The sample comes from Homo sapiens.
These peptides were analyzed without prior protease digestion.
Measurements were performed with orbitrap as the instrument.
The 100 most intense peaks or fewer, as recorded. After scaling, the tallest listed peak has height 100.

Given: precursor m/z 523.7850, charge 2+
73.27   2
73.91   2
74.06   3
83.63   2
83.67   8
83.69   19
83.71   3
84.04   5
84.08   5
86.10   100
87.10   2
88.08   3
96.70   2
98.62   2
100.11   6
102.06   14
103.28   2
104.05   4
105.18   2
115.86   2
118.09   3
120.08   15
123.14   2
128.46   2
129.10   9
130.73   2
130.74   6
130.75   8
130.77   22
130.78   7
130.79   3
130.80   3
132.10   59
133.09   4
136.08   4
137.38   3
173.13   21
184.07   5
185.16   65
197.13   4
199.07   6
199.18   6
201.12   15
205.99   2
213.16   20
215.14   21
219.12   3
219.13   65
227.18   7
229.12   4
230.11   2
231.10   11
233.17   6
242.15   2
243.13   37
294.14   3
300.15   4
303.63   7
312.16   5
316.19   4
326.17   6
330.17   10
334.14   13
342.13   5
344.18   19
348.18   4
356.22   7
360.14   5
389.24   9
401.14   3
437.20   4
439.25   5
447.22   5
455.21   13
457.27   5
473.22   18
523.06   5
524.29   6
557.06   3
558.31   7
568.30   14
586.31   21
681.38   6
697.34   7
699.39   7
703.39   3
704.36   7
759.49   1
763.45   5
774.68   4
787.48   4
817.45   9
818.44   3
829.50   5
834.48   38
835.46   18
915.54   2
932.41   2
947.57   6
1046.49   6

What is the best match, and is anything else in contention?
LETEILESL - 0.95

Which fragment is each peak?
m/z 86.10: imm L/I
m/z 219.13: y2
m/z 132.10: y1
m/z 243.13: b2
m/z 215.14: a2
m/z 586.31: b5
m/z 344.18: b3
m/z 473.22: b4
m/z 201.12: y2-H2O
m/z 568.30: b5-H2O
m/z 102.06: imm E
m/z 455.21: b4-H2O
m/z 231.10: internal ET
m/z 330.17: y3-H2O
m/z 558.31: a5
m/z 227.18: internal IL
m/z 699.39: b6
m/z 356.22: internal EIL
m/z 326.17: b3-H2O
m/z 199.18: internal IL-CO
m/z 681.38: b6-H2O
m/z 457.27: internal TEIL
m/z 342.13: internal ETE-H2O
m/z 84.04: imm E-H2O
m/z 360.14: internal ETE
m/z 316.19: a3
m/z 348.18: y3
m/z 703.39: y6
m/z 74.06: imm T
m/z 87.10: imm L/I 13C

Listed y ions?
y1, y2, y3 and y6.

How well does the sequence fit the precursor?
From the calculated m/z, 523.7844, an error of +1.1 ppm follows.

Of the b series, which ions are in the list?
b2, b3, b4, b5 and b6.